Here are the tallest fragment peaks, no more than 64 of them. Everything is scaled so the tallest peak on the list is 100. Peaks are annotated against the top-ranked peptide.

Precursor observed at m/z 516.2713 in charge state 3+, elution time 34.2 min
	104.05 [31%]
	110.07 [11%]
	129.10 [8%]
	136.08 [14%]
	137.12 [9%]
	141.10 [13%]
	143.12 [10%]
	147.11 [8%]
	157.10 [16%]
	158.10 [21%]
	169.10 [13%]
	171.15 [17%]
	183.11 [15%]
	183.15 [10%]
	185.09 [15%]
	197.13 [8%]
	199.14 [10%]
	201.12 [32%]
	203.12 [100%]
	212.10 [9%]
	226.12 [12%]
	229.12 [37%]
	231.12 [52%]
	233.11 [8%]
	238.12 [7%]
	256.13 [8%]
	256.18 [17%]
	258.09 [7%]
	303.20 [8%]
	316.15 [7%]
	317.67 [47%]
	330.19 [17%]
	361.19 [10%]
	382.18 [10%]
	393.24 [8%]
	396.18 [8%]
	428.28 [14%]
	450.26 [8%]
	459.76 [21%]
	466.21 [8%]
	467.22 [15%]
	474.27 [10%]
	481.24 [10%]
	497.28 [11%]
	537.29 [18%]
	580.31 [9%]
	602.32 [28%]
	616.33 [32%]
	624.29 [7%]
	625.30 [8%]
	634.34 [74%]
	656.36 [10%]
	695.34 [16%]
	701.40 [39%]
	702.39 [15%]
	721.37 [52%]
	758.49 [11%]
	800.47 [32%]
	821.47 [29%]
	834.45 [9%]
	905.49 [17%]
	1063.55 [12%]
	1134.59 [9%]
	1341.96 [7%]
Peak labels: {"y2+ +TK[Label:13C(6)15N(2)]": 256.18, "y3+ +H": 393.24, "y4+ +G": 450.26, "y5+ +S": 537.29, "y6+ +P": 634.34, "y6++": 317.67, "y7+ +S": 721.37, "y7++": 361.19, "y8+ +L": 834.45, "y9+ +A": 905.49, "y11+ +GT": 1063.55, "y12+ +A": 1134.59, "y13++ +P": 616.33, "b2+ +LD": 229.12, "b3+ +S": 316.15, "y1-H2O+": 137.12, "b7-H2O+": 624.29, "b8-H2O+": 695.34, "a2+": 201.12, "internal PAG": 226.12, "internal SPA-H2O": 238.12, "internal SPA": 256.13, "immonium H": 110.07}
Best candidate: LDSPAGTALSPSGHTK[Label:13C(6)15N(2)] 99%
Chemical formula: C59[13C]6H107N17[15N]2O24
Monoisotopic mass: 1545.7878 Da
Explained intensity: 39%
Backbone bonds with an ion: 12 of 15
Protein's organism: Homo sapiens
Order taken from the database: L1-D2, G6-T7, T15-K16

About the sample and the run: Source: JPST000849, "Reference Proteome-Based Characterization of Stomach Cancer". Source organism: Homo sapiens. Experimental condition: strain: MKN-74; material: cells; health: stomach cancer; fraction: fraction 7. Proteolysis: trypsin. Run on Q Exactive, fragmented with HCD.